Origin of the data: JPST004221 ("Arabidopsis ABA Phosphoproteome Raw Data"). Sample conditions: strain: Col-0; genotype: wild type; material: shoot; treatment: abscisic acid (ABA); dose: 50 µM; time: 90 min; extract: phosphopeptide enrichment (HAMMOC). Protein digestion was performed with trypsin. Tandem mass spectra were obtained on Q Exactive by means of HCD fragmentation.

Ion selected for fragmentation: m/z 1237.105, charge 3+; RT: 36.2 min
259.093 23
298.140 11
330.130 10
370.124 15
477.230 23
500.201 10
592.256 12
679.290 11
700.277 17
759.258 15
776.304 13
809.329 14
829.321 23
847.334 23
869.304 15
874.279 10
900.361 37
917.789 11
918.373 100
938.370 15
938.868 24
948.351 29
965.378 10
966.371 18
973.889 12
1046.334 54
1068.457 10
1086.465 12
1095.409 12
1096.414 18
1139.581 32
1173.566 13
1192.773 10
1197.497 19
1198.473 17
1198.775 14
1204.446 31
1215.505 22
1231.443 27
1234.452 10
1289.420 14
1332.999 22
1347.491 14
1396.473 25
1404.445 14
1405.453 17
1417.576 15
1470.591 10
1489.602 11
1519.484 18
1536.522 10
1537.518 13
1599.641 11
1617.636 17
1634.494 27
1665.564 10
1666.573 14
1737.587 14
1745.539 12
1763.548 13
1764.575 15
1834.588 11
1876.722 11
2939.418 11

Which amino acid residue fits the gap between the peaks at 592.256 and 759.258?
Gap of 167.002 observed, consistent with residue mass 166.998 for serine (S) with phosphorylation.

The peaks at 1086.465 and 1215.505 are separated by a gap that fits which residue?
The spacing of 129.040 matches glutamate (E), whose residue mass is 129.043.

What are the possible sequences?
- EEEESKDAPAESDAEEEAEDDDNEGDDS[+79.9663]DNESK	almost certain, 98%

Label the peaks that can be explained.
y4 (477.230) | y5 (592.256) | y6 (759.258) | y7 (874.279) | y9 (1046.334) | y11 (1289.420) | y12 (1404.445) | y13 (1519.484) | y14 (1634.494) | y15 (1763.548) | y16 (1834.588) | y16^2 (917.789) | y25^2 (1396.473) | b2 (259.093) | b7 (847.334) | b8 (918.373) | b10 (1086.465) | b11 (1215.505) | b13 (1417.576) | b15 (1617.636) | b15^2 (809.329) | b17^2 (938.370) | b18^2 (973.889) | y7-98 (776.304) | y9-98 (948.351) | y14-98 (1536.522) | y15-98 (1665.564) | y15-18 (1745.539) | y25-98^2 (1347.491) | b3-18 (370.124) | b7-18 (829.321) | b8-18 (900.361) | b10-18 (1068.457) | b11-18 (1197.497) | b11-17 (1198.473) | b13-18^2 (700.277) | b14-18 (1470.591) | b15-18 (1599.641) | b18-17^2 (965.378) | p-98^3 (1204.446) | p-17^3 (1231.443) | internal PAE (298.140) | internal AEE (330.130) | internal PAESD (500.201) | b17^2+i (938.868) | y12+i (1405.453) | y14-98+i (1537.518) | y15-98+i (1666.573)

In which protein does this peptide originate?
Calreticulin-1 (CRT1, O04151), residues 370 to 402 (other genes whose proteins hold it: 4).